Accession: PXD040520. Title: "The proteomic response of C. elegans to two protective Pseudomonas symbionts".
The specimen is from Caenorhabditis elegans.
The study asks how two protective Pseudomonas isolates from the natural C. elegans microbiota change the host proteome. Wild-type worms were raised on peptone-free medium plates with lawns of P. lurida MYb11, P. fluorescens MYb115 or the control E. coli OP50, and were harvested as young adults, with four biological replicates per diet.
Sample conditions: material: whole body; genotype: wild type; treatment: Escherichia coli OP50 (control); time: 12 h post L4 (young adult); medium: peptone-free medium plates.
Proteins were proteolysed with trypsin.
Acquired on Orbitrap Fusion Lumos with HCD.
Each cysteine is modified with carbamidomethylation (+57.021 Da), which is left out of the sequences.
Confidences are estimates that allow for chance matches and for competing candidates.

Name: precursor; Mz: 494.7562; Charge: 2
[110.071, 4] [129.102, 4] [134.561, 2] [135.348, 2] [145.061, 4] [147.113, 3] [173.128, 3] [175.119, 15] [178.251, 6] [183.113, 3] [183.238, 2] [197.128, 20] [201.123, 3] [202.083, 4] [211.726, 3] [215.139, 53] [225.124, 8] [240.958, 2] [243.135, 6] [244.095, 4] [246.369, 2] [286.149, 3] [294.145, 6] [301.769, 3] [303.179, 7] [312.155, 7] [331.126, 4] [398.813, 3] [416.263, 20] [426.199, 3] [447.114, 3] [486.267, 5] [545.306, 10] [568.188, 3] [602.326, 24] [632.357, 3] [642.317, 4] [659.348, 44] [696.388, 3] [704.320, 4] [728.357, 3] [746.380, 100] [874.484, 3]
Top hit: ELSGGELQR (near certain)
Chemical formula: C40H69N13O16 | Matched intensity: 79% | Cleavages seen: 7 of 8 | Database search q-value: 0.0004 | Source protein: ABC transporter, class E (abce-1, Q9U2K8) | Species: Caenorhabditis elegans | Order not fixed by the main ion series: E1-L2
Labelled peaks: 145.061 -> SG internal, 173.128 -> LS-CO internal, 175.119 -> y1, 183.113 -> LS-H2O internal, 201.123 -> LS internal, 202.083 -> SGG internal, 215.139 -> a2, 225.124 -> b2-H2O, 243.135 -> b2, 244.095 -> GGE internal, 286.149 -> y2-NH3, 303.179 -> y2, 312.155 -> b3-H2O, 331.126 -> SGGE internal, 416.263 -> y3, 426.199 -> b5-H2O, 545.306 -> y4, 602.326 -> y5, 642.317 -> y6-NH3, 659.348 -> y6, 746.380 -> y7